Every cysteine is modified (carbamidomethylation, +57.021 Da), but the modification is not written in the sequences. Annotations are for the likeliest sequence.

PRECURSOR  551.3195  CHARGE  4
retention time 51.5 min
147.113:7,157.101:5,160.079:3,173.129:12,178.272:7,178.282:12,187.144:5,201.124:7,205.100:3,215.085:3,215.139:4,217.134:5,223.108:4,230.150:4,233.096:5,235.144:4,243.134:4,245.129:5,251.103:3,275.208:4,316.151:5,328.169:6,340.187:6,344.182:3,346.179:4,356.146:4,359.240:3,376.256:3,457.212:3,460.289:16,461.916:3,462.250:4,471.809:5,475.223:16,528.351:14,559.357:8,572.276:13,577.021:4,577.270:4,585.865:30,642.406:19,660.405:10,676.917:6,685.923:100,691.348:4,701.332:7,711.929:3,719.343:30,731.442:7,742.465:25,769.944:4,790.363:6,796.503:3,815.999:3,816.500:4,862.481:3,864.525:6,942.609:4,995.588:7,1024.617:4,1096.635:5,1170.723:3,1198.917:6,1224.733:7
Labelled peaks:
m/z 685.923: y12^2
m/z 719.343: b6
m/z 585.865: y10^2
m/z 742.465: y13^2
m/z 642.406: y11^2
m/z 475.223: b4
m/z 528.351: y9^2
m/z 572.276: b5
m/z 173.129: internal-IS-CO
m/z 701.332: b6-H2O
m/z 201.124: internal-IS
m/z 147.113: y1
m/z 676.917: y12-H2O^2
m/z 864.525: y15^2
m/z 340.187: internal-IEP
m/z 328.169: b3-H2O
m/z 316.151: internal-SLD
m/z 233.096: b2
m/z 217.134: internal-PF-CO
m/z 471.809: y8^2
m/z 245.129: internal-PF
m/z 187.144: internal-TI-CO
m/z 215.139: internal-TI
m/z 275.208: y2
m/z 691.348: a6
m/z 346.179: b3
m/z 816.500: y14^2 isotope
m/z 942.609: y8
m/z 243.134: internal-IE
m/z 230.150: internal-TK
m/z 205.100: a2
m/z 815.999: y14^2
m/z 457.212: b4-H2O
m/z 215.085: b2-H2O
m/z 376.256: y3
m/z 344.182: internal-TIE
m/z 1170.723: y10
ID: MTIEPFISLDLPRSILTKK, probability 99%
PTMs: none; Elemental formula: C101H172N24O28S; Intensity explained: 72%; Bonds covered: 13 of 18; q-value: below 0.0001; From protein: Tyrosine-protein phosphatase non-receptor type 13 (PTPN13, Q12923); Protein positions: 546-564; Observed mass: 2201.249 Da

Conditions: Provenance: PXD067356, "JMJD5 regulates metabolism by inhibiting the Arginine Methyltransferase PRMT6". Species in the dataset: Homo sapiens and Mus musculus. Conditions of this sample: genotype: JMJD5 wild type. The enzyme used for digestion was trypsin. MS instrument: Orbitrap Fusion Lumos | fragmentation: HCD.